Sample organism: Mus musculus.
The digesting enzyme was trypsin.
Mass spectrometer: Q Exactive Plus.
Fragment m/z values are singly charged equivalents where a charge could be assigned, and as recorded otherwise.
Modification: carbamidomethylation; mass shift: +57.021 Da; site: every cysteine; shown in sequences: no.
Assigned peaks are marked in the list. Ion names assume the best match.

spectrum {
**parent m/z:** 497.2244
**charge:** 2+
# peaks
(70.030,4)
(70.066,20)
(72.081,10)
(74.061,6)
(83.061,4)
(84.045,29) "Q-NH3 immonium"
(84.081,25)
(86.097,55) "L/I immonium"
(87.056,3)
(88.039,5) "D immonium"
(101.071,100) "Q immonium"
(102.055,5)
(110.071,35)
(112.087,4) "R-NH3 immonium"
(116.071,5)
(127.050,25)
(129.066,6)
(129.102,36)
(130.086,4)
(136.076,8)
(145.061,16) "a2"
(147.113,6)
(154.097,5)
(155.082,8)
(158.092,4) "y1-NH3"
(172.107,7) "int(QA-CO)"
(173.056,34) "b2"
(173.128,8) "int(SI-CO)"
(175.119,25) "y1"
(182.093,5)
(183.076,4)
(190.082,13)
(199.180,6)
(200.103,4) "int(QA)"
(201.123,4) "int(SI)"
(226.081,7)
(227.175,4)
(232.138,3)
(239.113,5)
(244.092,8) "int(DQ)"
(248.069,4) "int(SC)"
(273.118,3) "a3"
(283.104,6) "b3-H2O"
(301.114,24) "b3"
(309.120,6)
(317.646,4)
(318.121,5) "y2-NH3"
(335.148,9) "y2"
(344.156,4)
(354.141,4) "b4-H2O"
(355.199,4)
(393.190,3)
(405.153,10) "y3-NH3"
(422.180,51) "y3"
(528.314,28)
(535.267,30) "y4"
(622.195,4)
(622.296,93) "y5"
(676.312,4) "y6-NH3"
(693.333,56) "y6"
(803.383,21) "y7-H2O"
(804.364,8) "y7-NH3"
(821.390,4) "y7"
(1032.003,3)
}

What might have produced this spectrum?
1. GDQASISCR (99%)

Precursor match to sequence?
The deviation from the calculated m/z of 497.2245 is -0.3 ppm.